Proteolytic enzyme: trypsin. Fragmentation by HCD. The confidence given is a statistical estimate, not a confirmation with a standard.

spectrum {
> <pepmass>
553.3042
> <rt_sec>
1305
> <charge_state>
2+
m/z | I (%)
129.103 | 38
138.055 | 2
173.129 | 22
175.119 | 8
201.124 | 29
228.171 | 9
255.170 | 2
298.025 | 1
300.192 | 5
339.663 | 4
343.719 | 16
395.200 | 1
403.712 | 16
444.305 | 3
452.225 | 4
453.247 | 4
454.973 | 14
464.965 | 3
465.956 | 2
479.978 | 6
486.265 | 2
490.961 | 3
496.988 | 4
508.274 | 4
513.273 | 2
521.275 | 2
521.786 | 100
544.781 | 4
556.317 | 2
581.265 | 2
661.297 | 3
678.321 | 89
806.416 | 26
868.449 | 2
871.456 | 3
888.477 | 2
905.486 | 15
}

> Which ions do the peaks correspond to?
y1 +R	175.119
y3 +NY	452.225
y4 +E	581.265
y5 +P	678.321
y5(2+)	339.663
y6 +K	806.416
y6(2+)	403.712
y7 +V	905.486
y7(2+)	453.247
b2 +SL	201.124
b3 +V	300.192
y5-17	661.297
y6-17(2+)	395.200
a2	173.129
internal-VK	228.171

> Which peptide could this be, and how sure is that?
SLVKPENYR
Confidence in the match: 99%

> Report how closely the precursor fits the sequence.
+1.0 ppm, based on a calculated m/z of 553.3037.

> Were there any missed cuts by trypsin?
Zero missed sites.

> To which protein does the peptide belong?
von Hippel-Lindau disease tumor suppressor (VHL, P40337), residues 168 to 176.

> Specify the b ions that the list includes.
b2 and b3.